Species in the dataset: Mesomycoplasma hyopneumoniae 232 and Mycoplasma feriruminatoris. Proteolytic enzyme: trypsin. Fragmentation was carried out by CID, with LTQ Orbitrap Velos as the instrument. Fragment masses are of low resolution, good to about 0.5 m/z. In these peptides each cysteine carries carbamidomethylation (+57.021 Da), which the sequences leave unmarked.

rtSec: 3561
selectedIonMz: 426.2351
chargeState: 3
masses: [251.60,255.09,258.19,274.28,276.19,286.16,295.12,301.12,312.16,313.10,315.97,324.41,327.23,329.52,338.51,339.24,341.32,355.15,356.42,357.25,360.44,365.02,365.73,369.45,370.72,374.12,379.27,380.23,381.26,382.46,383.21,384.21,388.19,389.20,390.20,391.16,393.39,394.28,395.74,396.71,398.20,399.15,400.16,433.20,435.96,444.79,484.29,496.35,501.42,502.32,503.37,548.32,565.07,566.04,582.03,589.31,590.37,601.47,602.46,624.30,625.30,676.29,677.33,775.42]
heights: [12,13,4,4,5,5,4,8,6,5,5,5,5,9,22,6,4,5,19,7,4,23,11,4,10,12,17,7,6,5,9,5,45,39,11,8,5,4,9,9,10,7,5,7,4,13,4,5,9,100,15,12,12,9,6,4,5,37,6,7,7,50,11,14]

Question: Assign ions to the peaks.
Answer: 276.19: y2 +EK | 502.32: y4 +LL | 601.47: y5 +V | 301.12: y5²⁺ | 365.73: y6²⁺ +Q | 496.35: y8²⁺ +FD | 286.16: b2 +RE | 433.20: b3 +F | 548.32: b4 +D | 676.29: b5 +Q | 775.42: b6 +V | 388.19: b6²⁺ | 444.79: b7²⁺ +L | 501.42: b8²⁺ +L | 484.29: y4-H2O | 356.42: y6-H2O²⁺ | 379.27: b6-H2O²⁺ | 503.37: y4 iso1 | 602.46: y5 iso1 | 677.33: b5 iso1

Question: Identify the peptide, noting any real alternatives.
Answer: REFDQVLLEK
Probability: 99%

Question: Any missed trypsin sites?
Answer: Missed cleavages: 1; C-terminal to R1.

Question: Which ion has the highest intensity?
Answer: The peak at m/z 502.32 is assigned to y4, which represents the last 4 residues (LLEK), charge 1+.